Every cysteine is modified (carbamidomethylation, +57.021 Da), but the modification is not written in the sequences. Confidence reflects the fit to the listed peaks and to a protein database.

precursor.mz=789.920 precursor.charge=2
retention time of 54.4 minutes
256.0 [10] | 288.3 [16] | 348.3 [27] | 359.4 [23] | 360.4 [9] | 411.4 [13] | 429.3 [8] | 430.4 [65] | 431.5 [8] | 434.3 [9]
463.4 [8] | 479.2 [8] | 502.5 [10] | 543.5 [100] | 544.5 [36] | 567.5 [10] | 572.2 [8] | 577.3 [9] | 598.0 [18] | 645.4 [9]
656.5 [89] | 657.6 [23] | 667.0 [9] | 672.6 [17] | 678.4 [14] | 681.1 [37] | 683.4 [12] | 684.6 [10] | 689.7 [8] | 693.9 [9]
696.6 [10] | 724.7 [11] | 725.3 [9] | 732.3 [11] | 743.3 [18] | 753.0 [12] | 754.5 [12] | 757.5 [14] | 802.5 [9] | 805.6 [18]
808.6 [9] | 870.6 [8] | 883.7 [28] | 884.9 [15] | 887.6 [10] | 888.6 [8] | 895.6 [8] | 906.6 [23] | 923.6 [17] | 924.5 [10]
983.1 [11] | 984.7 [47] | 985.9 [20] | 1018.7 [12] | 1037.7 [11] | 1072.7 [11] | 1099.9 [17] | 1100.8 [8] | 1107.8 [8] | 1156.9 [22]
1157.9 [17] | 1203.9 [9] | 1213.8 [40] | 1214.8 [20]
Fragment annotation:
288.3: y2
348.3: b3-18
359.4: y3
430.4: y4
431.5: y4 iso1
463.4: b5-17
543.5: y5
544.5: y5 iso1
577.3: b6-18
656.5: y6
657.6: y6 iso1
678.4: b7-18
681.1: y13^2+
724.7: y14^2+
883.7: y8
884.9: y8 iso1
895.6: a9
906.6: b9-17
923.6: b9
924.5: b9 iso1
984.7: y9
985.9: y9 iso1
1099.9: y10
1100.8: y10 iso1
1156.9: y11
1157.9: y11 iso1
1213.8: y12
1214.8: y12 iso1
Best hit: MSFGGDTNLILAALR (confidence 99%)
Modified residues: none; Chemical formula: C69H115N19O21S; Share of listed intensity explained: 66%; Cleavages seen: 12 of 14; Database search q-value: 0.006; Measured neutral mass: 1577.825 Da; Termini: one end was not made by the enzyme; Stretches of unproven order: N8-L9, L14-R15

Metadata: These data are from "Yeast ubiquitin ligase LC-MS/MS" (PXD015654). Source organism: Saccharomyces cerevisiae. Sample conditions: material: cells; medium: synthetic complete medium (SILAC light/heavy); time: early logarithmic phase. Enzyme used for proteolysis: trypsin. Precursors were fragmented using CID; instrument: LTQ Orbitrap Velos. Fragment masses are of low resolution, good to about 0.5 m/z.